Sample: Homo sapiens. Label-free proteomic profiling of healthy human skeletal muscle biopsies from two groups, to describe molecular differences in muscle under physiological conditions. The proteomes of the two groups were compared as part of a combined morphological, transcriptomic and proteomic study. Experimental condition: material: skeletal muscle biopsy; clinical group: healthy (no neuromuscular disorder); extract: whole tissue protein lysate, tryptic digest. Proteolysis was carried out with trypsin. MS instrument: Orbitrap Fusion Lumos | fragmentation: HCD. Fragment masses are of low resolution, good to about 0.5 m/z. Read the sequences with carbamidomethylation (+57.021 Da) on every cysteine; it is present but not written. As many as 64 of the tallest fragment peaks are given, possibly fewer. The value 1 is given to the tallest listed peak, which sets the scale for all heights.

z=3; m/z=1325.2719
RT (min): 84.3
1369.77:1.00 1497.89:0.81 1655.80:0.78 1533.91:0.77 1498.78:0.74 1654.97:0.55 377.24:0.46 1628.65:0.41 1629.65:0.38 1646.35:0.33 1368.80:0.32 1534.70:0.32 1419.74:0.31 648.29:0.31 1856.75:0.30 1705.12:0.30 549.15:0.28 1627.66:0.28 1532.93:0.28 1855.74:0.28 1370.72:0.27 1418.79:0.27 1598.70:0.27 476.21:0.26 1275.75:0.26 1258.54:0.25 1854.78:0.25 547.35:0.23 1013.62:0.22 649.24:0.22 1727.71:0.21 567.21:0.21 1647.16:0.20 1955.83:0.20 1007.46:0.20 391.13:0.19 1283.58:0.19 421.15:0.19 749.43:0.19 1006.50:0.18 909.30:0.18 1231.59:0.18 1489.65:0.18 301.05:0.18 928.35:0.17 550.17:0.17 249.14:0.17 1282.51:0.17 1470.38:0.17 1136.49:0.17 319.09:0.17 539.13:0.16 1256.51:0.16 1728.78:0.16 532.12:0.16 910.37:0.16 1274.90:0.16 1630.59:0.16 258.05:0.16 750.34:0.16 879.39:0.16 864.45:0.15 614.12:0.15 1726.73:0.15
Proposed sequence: unidentified
Neutral mass: 3972.794 Da